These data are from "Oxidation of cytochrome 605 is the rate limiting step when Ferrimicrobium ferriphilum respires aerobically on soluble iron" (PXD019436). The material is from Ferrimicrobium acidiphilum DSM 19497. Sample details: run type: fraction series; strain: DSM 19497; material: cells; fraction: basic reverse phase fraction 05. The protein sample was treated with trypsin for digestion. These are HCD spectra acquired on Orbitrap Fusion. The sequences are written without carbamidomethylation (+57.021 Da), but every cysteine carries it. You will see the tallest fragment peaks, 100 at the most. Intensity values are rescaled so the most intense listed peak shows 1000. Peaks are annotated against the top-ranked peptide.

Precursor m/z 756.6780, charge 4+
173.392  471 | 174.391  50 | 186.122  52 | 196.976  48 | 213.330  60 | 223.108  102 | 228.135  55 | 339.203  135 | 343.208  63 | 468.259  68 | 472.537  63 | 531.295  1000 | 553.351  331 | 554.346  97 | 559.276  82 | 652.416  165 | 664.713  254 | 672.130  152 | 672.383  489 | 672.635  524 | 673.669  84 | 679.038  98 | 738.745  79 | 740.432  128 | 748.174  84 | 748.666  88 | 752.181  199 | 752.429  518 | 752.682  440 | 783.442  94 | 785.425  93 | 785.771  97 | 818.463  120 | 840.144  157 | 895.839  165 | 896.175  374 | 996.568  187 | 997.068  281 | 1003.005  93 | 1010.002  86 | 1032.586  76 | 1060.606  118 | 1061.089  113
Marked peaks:
m/z 752.43: p-NH3^4
m/z 752.68: p-NH3^4 isotope
m/z 896.18: y26^3 isotope
m/z 553.35: y5
m/z 997.07: y18^2 isotope
m/z 664.71: y18^3
m/z 752.18: p-H2O^4
m/z 996.57: y18^2
m/z 652.42: y6
m/z 895.84: y26^3
m/z 672.13: y26^4
m/z 339.20: b3
m/z 1060.61: y20^2
m/z 1032.59: b11
m/z 343.21: y3
Suggested sequence: QPIPAGLNLGAPTQVHQALTNHLVPLPAR
Reliability: about even, 60%